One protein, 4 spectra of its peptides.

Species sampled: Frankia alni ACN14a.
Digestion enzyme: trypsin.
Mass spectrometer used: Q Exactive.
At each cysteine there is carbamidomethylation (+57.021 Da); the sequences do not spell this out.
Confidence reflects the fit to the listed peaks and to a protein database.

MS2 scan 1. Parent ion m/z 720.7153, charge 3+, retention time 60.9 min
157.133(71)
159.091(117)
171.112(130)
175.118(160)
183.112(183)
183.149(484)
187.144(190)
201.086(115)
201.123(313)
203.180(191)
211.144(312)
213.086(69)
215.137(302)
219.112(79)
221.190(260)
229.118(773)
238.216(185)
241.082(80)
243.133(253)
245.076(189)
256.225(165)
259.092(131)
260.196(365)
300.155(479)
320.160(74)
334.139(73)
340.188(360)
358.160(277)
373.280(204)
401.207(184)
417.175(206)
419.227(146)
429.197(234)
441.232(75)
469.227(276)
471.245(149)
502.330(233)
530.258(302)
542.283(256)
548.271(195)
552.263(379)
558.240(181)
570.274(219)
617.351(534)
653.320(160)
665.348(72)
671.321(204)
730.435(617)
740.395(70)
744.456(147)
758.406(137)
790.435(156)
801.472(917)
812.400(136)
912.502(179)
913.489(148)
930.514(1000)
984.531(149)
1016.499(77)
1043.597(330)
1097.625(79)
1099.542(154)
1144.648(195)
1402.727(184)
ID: LDAFTPIEETLEALDEILK
Estimated confidence: 0.99
Peak annotations:
157.133(71) "none"
159.091(117) "none"
171.112(130) "none"
175.118(160) "none"
183.112(183) "none"
183.149(484) "int PI-CO"
187.144(190) "y3(2+)"
201.086(115) "int EA"
201.123(313) "a2"
203.180(191) "none"
211.144(312) "int PI"
213.086(69) "none"
215.137(302) "int TL"
219.112(79) "int AF"
221.190(260) "none"
229.118(773) "b2"
238.216(185) "none"
241.082(80) "int EE-H2O"
243.133(253) "int IE"
245.076(189) "int DE"
256.225(165) "none"
259.092(131) "int EE"
260.196(365) "y2"
300.155(479) "b3"
320.160(74) "int AFT"
334.139(73) "int DAF"
340.188(360) "int PIE"
358.160(277) "int LDE"
373.280(204) "y3"
401.207(184) "none"
417.175(206) "none"
419.227(146) "none"
429.197(234) "int EALD"
441.232(75) "int TPIE"
469.227(276) "int PIEE"
471.245(149) "int LDEI"
502.330(233) "none"
530.258(302) "b5-H2O"
542.283(256) "none"
548.271(195) "b5"
552.263(379) "none"
558.240(181) "none"
570.274(219) "int PIEET"
617.351(534) "y5"
653.320(160) "none"
665.348(72) "none"
671.321(204) "none"
730.435(617) "y6"
740.395(70) "b7-H2O"
744.456(147) "none"
758.406(137) "b7"
790.435(156) "none"
801.472(917) "y7"
812.400(136) "none"
912.502(179) "y8-H2O"
913.489(148) "y8-NH3"
930.514(1000) "y8"
984.531(149) "none"
1016.499(77) "b9"
1043.597(330) "y9"
1097.625(79) "none"
1099.542(154) "none"
1144.648(195) "y10"
1402.727(184) "y12"

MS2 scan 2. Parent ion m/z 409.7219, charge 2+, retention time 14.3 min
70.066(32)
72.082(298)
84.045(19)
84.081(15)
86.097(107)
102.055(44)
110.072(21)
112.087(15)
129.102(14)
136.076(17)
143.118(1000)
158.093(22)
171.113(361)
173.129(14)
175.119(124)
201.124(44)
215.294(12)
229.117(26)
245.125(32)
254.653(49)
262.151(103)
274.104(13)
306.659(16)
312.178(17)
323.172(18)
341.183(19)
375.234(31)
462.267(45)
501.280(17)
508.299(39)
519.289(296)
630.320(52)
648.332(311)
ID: AVEGSLSR
Estimated confidence: 0.99
Peak annotations:
70.066(32) "none"
72.082(298) "immonium V"
84.045(19) "immonium E-H2O"
84.081(15) "none"
86.097(107) "immonium L/I"
102.055(44) "immonium E"
110.072(21) "none"
112.087(15) "immonium R-NH3"
129.102(14) "none"
136.076(17) "none"
143.118(1000) "a2"
158.093(22) "y1-NH3"
171.113(361) "b2"
173.129(14) "int SL-CO"
175.119(124) "y1"
201.124(44) "int SL"
215.294(12) "none"
229.117(26) "int VE"
245.125(32) "y2-NH3"
254.653(49) "none"
262.151(103) "y2"
274.104(13) "int EGS"
306.659(16) "none"
312.178(17) "none"
323.172(18) "none"
341.183(19) "none"
375.234(31) "y3"
462.267(45) "y4"
501.280(17) "y5-H2O"
508.299(39) "none"
519.289(296) "y5"
630.320(52) "y6-H2O"
648.332(311) "y6"

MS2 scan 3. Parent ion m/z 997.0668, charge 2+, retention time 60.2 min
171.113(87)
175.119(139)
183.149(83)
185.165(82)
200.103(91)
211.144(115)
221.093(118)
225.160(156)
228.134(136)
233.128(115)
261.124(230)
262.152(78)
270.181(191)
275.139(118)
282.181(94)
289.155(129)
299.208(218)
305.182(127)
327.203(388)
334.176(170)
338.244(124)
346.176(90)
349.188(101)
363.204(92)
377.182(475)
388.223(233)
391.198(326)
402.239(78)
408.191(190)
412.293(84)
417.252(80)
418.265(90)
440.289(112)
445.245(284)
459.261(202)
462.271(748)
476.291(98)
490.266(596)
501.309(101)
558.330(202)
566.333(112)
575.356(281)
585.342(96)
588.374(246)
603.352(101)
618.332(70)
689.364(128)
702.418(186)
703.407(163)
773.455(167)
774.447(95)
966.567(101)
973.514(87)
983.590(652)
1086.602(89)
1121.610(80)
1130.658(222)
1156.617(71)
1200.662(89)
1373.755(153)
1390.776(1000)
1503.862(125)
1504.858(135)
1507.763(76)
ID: YGIGVIPYFPLANGLLTGK
Estimated confidence: 0.90
Peak annotations:
171.113(87) "none"
175.119(139) "none"
183.149(83) "none"
185.165(82) "none"
200.103(91) "none"
211.144(115) "none"
221.093(118) "b2"
225.160(156) "none"
228.134(136) "int GIG"
233.128(115) "none"
261.124(230) "none"
262.152(78) "none"
270.181(191) "int IGV"
275.139(118) "none"
282.181(94) "int PLA"
289.155(129) "none"
299.208(218) "none"
305.182(127) "y3"
327.203(388) "int GIGV"
334.176(170) "b3"
338.244(124) "none"
346.176(90) "none"
349.188(101) "none"
363.204(92) "a4"
377.182(475) "none"
388.223(233) "none"
391.198(326) "b4"
402.239(78) "none"
408.191(190) "int PYF"
412.293(84) "none"
417.252(80) "none"
418.265(90) "y4"
440.289(112) "none"
445.245(284) "none"
459.261(202) "none"
462.271(748) "a5"
476.291(98) "none"
490.266(596) "b5"
501.309(101) "none"
558.330(202) "none"
566.333(112) "int PLANGL"
575.356(281) "a6"
585.342(96) "b6-H2O"
588.374(246) "y6"
603.352(101) "b6"
618.332(70) "int PYFPL"
689.364(128) "int PYFPLA"
702.418(186) "y7"
703.407(163) "none"
773.455(167) "y8"
774.447(95) "none"
966.567(101) "y10-NH3"
973.514(87) "none"
983.590(652) "y10"
1086.602(89) "none"
1121.610(80) "none"
1130.658(222) "y11"
1156.617(71) "none"
1200.662(89) "none"
1373.755(153) "y13-NH3"
1390.776(1000) "y13"
1503.862(125) "y14"
1504.858(135) "y14+i"
1507.763(76) "none"

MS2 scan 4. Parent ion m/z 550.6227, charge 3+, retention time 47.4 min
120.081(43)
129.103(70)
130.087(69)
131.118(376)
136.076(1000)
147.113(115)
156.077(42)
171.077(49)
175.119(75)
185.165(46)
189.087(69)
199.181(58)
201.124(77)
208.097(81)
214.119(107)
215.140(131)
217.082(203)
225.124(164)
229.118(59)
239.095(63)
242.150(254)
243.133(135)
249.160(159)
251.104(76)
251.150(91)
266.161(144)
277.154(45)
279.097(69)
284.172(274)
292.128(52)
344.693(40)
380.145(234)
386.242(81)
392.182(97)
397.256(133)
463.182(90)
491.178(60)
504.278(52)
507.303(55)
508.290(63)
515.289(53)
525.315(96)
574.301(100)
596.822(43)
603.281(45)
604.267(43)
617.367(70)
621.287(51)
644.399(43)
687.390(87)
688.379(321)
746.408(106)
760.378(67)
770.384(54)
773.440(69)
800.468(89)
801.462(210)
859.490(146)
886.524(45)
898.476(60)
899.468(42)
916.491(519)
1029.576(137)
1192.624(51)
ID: LQTDYIDLYQLHK
Estimated confidence: 0.99
Peak annotations:
120.081(43) "none"
129.103(70) "y1-H2O"
130.087(69) "y1-NH3"
131.118(376) "none"
136.076(1000) "immonium Y"
147.113(115) "y1"
156.077(42) "none"
171.077(49) "none"
175.119(75) "none"
185.165(46) "none"
189.087(69) "int TD-CO"
199.181(58) "none"
201.124(77) "int ID-CO"
208.097(81) "none"
214.119(107) "none"
215.140(131) "none"
217.082(203) "int TD"
225.124(164) "b2-NH3"
229.118(59) "int ID"
239.095(63) "none"
242.150(254) "b2"
243.133(135) "none"
249.160(159) "int YI-CO"
251.104(76) "int DY-CO"
251.150(91) "int LH"
266.161(144) "y2-H2O"
277.154(45) "int YI"
279.097(69) "int DY"
284.172(274) "y2"
292.128(52) "int YQ"
344.693(40) "y5(2+)"
380.145(234) "int TDY"
386.242(81) "none"
392.182(97) "int DYI"
397.256(133) "y3"
463.182(90) "none"
491.178(60) "none"
504.278(52) "none"
507.303(55) "y4-H2O"
508.290(63) "y4-NH3"
515.289(53) "y8(2+)"
525.315(96) "y4"
574.301(100) "none"
596.822(43) "y9(2+)"
603.281(45) "b5-H2O"
604.267(43) "b5-NH3"
617.367(70) "none"
621.287(51) "b5"
644.399(43) "none"
687.390(87) "none"
688.379(321) "y5"
746.408(106) "none"
760.378(67) "y12-NH3(2+)"
770.384(54) "none"
773.440(69) "none"
800.468(89) "none"
801.462(210) "y6"
859.490(146) "none"
886.524(45) "none"
898.476(60) "y7-H2O"
899.468(42) "y7-NH3"
916.491(519) "y7"
1029.576(137) "y8"
1192.624(51) "none"

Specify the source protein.
Oxidoreductase (FRAAL0954, Q0RS45).

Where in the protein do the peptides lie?
AVEGSLSR (128-135), LQTDYIDLYQLHK (136-148), LDAFTPIEETLEALDEILK (149-167), YGIGVIPYFPLANGLLTGK (224-242).

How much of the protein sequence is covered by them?
17% of the protein: 59 of 342 residues.